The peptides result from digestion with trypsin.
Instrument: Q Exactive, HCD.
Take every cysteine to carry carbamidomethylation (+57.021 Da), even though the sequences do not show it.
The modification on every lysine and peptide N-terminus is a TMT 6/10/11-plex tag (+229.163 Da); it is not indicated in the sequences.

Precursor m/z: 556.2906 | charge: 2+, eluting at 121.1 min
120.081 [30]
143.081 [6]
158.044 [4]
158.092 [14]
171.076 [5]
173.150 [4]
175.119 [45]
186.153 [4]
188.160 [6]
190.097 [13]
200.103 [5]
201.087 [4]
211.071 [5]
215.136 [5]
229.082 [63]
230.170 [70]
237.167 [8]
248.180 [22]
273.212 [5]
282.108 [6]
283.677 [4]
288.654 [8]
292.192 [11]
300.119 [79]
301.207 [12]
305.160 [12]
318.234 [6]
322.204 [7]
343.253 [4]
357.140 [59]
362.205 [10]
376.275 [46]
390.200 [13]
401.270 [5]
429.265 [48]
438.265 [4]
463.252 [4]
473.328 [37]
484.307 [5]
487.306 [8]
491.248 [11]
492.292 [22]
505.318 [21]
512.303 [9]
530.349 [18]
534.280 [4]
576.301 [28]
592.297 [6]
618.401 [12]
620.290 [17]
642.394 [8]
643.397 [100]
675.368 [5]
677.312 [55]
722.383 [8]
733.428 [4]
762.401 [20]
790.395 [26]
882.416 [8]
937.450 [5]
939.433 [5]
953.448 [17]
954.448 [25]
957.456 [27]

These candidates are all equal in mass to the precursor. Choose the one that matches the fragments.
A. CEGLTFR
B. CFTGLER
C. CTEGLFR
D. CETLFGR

C: CTEGLFR.

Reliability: 99%
Marked peaks: y_1 +R = 175.119; y_4 +GLF = 492.292; y_6 +TE = 722.383; b_1 +C = 390.200; b_2 +T = 491.248; b_3 +E = 620.290; b_4 +G = 677.312; b_5 +L = 790.395; y_1-NH3 = 158.092; y_2-NH3 = 305.160; a_1 = 362.205; a_2 = 463.252; a_3 = 592.297; a_5 = 762.401; Imm-F = 120.081; intact tag = 230.170